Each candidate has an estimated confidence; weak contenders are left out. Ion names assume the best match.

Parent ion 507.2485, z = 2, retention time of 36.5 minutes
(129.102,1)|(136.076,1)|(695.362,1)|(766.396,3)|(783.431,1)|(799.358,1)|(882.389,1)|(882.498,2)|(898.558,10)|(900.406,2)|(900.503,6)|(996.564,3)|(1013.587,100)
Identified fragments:
900.406 y8
799.358 y7
882.389 b8
Match: ITDVHSNDL (highly likely, 90%)
Modifications: none
Elemental formula: C42H68N12O17
Calculated monoisotopic mass: 1012.4825 Da
Mass error: -0.1 ppm
Share of listed intensity explained: 3%
Backbone bonds with an ion: 3 of 8
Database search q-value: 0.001
Protein match: Ubiquitin carboxyl-terminal hydrolase 33 (USP33, Q8TEY7)
Residues: 412-420
Taxon: Homo sapiens

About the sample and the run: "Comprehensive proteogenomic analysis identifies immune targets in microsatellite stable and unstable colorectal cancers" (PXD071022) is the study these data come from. The sample was prepared from Homo sapiens. Frozen tumour tissue was homogenised and lysed in CHAPS. MHC I complexes were immunoprecipitated with W6/32, eluted with acid and peptides desalted on C18 stage tips. Runs used a nanoLC Aurora 25 cm C18 column with a 106 min gradient on an Orbitrap Ascend in DDA mode. Sample details: material: primary tumor tissue (colon); clinical group: colorectal adenocarcinoma; extract: HLA class I peptides (W6/32 immunoprecipitation). Was there a digestion step? No, the peptides were measured without protease treatment. Recorded on Orbitrap Ascend.